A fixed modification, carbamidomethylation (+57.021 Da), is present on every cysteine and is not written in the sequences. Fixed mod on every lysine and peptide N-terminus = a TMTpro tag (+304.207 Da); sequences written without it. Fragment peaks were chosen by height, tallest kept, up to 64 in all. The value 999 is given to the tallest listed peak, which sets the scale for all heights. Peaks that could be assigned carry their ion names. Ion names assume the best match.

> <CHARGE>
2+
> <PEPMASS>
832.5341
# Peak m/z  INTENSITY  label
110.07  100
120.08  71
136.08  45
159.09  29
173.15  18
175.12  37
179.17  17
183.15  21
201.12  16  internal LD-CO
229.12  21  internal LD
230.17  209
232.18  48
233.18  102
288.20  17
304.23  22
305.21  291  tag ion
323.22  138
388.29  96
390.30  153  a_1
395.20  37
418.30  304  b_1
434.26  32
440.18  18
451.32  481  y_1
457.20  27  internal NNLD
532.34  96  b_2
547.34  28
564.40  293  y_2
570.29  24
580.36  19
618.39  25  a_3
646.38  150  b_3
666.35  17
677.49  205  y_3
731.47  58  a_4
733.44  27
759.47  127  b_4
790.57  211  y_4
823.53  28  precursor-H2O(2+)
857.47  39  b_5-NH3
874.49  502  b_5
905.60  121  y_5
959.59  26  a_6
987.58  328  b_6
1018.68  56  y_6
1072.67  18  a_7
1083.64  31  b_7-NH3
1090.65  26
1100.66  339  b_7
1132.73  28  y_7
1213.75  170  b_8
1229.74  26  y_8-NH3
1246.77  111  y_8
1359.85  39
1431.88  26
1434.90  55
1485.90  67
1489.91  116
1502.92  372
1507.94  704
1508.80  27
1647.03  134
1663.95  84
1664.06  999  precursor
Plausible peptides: {"INNLDLLLK": 0.99}
Modified residues: only the fixed ones
Calculated monoisotopic mass: 1663.0529 Da
Mass error: +0.4 ppm
Explained intensity: 65%
Bond coverage: 8 of 8
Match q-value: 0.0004
From protein: FAST kinase domain-containing protein 1, mitochondrial (FASTKD1, A0A9F5J1I4)
Protein positions: 482-490
Stretches of unproven order: none

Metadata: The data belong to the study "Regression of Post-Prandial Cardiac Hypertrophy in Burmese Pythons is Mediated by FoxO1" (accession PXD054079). The biological material was derived from Python bivittatus. Recorded for this sample: material: heart ventricle tissue; mixed: pooled feeding timepoints (TMT multiplex). Protease for the digest: trypsin. Mass spectrometer used: Q Exactive HF-X. Fragment m/z values are singly charged equivalents where a charge could be assigned, and as recorded otherwise.